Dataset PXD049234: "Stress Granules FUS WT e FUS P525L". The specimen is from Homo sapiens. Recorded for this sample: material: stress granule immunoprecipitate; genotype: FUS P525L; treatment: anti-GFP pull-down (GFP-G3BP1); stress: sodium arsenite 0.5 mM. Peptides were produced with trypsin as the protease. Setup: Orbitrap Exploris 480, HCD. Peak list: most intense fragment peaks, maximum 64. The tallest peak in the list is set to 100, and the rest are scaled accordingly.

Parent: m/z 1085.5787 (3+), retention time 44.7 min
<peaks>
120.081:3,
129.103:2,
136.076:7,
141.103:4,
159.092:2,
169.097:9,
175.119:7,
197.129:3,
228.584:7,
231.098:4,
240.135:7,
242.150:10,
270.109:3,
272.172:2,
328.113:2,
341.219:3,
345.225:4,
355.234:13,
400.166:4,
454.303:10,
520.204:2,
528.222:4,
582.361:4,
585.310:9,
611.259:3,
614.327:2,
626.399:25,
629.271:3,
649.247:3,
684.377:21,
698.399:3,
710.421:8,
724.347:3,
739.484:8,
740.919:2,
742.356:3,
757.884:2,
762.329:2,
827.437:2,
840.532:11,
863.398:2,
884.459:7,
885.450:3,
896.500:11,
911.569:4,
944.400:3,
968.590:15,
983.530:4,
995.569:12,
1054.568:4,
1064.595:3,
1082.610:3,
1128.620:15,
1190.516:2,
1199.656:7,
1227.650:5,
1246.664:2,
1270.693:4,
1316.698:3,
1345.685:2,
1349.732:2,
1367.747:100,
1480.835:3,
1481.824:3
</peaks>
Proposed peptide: AAVLVQQWVSYADTELIPAAC(cam)GATLPALGLR
Match confidence: 99%
PTMs: carbamidomethylation on C21; Calculated mass: 3253.7169 Da; Error: -0.8 ppm; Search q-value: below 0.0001; Protein's organism: Homo sapiens; Measured neutral mass: 3253.714 Da
Labelled peaks:
Y immonium	136.076
int. PA-CO	141.103
W immonium	159.092
int. PA	169.097
y1	175.119
int. TE	231.098
int. PAA	240.135
b3	242.150
int. LVQ	341.219
y3	345.225
b4	355.234
int. PAAC(cam)	400.166
b5	454.303
int. PAAC(cam)GA	528.222
b6	582.361
y6	626.399
y14(2+)	684.377
b7	710.421
y7	739.484
y15(2+)	740.919
y8	840.532
b8	896.500
y9	911.569
y10	968.590
b9	995.569
b10-H2O	1064.595
b10	1082.610
y11	1128.620
y12	1199.656
b11-H2O	1227.650
y13	1270.693
b12	1316.698
y14-H2O	1349.732
y14	1367.747
y15	1480.835